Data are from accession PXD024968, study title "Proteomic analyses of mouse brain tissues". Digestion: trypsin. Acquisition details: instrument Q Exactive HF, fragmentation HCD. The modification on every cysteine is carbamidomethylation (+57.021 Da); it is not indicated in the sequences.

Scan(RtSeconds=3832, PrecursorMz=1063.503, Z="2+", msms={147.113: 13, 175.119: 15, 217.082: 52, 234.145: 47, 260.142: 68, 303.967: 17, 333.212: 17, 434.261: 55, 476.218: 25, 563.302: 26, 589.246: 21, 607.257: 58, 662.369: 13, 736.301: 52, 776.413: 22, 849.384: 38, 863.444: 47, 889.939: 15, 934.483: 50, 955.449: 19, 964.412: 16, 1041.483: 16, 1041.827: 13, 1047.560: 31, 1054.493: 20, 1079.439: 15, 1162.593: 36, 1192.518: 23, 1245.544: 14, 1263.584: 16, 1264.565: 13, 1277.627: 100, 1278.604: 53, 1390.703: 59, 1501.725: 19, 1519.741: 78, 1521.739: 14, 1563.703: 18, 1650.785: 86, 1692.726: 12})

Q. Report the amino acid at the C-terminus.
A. It is lysine (K).

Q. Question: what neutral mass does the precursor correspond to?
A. Neutral mass = 2 × (m/z − 1.00728) = 2124.991 Da.

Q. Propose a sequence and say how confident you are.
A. SEMKMEIDDLASNVETVSK
Confidence in the match: 99%

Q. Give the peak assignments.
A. y12 at 1277.627, y15 at 1650.785, y14 at 1519.741, internal MK at 260.142, y13 at 1390.703, b5 at 607.257, y4 at 434.261, b2 at 217.082, b6 at 736.301, y9 at 934.483, y8 at 863.444, y2 at 234.145, b7 at 849.384, y11 at 1162.593, y10 at 1047.560, y5 at 563.302, b4 at 476.218, b10 at 1192.518, y7 at 776.413, b5-H2O at 589.246, parent-H2O++ at 1054.493, y14-H2O at 1501.725, b14 at 1563.703, y3 at 333.212, b8 at 964.412, y16++ at 889.939, b9 at 1079.439, b11-H2O at 1245.544, y6 at 662.369, y1 at 147.113, b15 at 1692.726

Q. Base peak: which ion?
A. Assignment for m/z 1277.627: y12, i.e. the last 12 residues (DDLASNVETVSK), charge 1+.